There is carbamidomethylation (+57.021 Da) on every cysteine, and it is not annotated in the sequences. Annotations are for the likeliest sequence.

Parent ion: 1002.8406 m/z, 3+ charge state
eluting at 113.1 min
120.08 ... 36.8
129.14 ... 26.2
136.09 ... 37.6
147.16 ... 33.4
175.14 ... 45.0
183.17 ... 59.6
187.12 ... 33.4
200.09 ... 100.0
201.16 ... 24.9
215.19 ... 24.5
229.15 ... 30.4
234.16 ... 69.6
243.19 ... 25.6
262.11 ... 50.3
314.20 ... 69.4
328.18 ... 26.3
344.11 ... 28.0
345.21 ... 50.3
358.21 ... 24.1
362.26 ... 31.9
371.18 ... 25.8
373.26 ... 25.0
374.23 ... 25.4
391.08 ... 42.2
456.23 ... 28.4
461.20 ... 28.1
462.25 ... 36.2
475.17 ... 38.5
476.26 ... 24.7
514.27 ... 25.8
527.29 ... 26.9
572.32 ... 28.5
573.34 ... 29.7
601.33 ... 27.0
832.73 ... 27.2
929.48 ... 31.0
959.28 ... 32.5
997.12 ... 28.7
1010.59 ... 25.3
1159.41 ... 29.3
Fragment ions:
147.16 y1
234.16 y2
362.26 y3
475.17 y4
929.48 y16^2
1010.59 y17^2
1159.41 y20^2
200.09 b2
314.20 b3
461.20 b4
129.14 y1-H2O
344.11 y3-H2O
572.32 b5-H2O
573.34 b5-NH3
345.21 y3-NH3 or b6^2
997.12 precursor-H2O^3
120.08 F immonium
136.09 Y immonium
Likeliest peptide: AQNFEVVAQYQ[Deamidated]FDFGLRPSVAYLQSK (confidence 0.45) / AQNFEVVAQYQFDFGLRPSVAYLQSK picked at isotope +1 (confidence 0.30)

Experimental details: Biological source: Salmonella phage SPN3US. Recorded for this sample: material: cells; medium: M9CA medium with glucose. The proteins had been digested by trypsin. The mass spectrometer was Orbitrap Fusion Lumos. The fragment scans are low resolution (about ±0.5 m/z).